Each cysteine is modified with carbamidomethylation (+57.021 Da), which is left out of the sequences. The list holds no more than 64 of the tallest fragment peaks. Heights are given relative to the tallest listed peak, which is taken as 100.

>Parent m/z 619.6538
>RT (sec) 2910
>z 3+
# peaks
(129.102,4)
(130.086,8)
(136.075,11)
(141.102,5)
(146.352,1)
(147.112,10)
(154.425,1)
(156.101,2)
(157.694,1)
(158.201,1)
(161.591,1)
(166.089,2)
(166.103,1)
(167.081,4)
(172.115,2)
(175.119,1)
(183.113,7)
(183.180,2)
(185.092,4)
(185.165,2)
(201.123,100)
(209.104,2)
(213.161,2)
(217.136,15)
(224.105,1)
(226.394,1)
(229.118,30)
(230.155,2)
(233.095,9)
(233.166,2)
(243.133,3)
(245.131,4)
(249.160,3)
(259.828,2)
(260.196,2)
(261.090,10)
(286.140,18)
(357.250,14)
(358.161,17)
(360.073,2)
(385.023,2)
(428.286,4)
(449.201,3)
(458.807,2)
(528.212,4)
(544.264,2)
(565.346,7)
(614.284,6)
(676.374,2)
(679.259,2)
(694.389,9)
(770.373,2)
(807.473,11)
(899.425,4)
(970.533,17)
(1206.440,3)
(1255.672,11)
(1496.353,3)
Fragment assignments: 147.112 = y1 | 260.196 = y2 | 357.250 = y3 | 428.286 = y4 | 565.346 = y5 | 694.389 = y6 | 807.473 = y7 | 970.533 = y8 | 1255.672 = y11 | 229.118 = b2 | 358.161 = b3 | 129.102 = y1-H2O | 130.086 = y1-NH3 | 676.374 = y6-H2O | 201.123 = a2 | 209.104 = int HA | 217.136 = int MI-CO | 233.095 = int EM-CO | 243.133 = int LE | 245.131 = int MI | 261.090 = int EM | 286.140 = int IGD | 449.201 = int GDIY | 136.075 = imm(Y)
Candidate: DLEMIGDIYIEHAPLK (99%)
Modified residues: none | Monoisotopic mass: 1855.9390 Da | Intensity explained: 80% | Backbone bonds with an ion: 11 of 15 | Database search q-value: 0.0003 | Neutral mass: 1855.940 Da | Stretches of unproven order: D1-L2, M4-I5, G6-I8

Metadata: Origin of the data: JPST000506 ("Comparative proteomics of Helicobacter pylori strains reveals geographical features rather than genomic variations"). Experimental condition: organism: Helicobacter pylori. Peptides were generated by digestion with trypsin.